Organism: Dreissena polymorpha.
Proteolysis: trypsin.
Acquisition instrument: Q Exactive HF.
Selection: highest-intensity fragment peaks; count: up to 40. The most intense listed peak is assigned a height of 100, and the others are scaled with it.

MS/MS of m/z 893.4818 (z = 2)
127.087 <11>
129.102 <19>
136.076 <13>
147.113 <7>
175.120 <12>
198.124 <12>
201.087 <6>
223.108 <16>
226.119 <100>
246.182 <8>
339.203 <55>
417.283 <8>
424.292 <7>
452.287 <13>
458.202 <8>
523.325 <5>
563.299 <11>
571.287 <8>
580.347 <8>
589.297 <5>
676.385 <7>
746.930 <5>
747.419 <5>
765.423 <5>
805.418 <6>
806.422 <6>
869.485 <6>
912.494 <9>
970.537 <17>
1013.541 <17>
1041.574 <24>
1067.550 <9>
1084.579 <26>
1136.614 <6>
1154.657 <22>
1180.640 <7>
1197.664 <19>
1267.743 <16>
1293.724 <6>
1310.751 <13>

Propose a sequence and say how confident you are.
SYPQLLATFNAYK(carb)VK - 90%

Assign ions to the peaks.
339.203: internal PQL, 1084.579: y(9), 1197.664: y(10), 129.102: y(1)-H2O, 1013.541: y(8), 223.108: a(2), 136.076: imm. Y, 452.287: internal PQLL, 1310.751: y(11), 912.494: y(7), 1067.550: y(9)-NH3, 417.283: y(3), 571.287: b(5)-H2O, 246.182: y(2), 580.347: y(4), 458.202: b(4)-H2O, 147.113: y(1), 1180.640: y(10)-NH3, 1293.724: y(11)-NH3, 765.423: y(6), 523.325: internal PQLLA, 589.297: b(5)

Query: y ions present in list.
y1, y2, y3, y4, y6, y7, y8, y9, y10 and y11.

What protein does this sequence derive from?
Annexin (DPMN_098065, A0A9D4R6A9), residues 211 to 225.

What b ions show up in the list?
b5.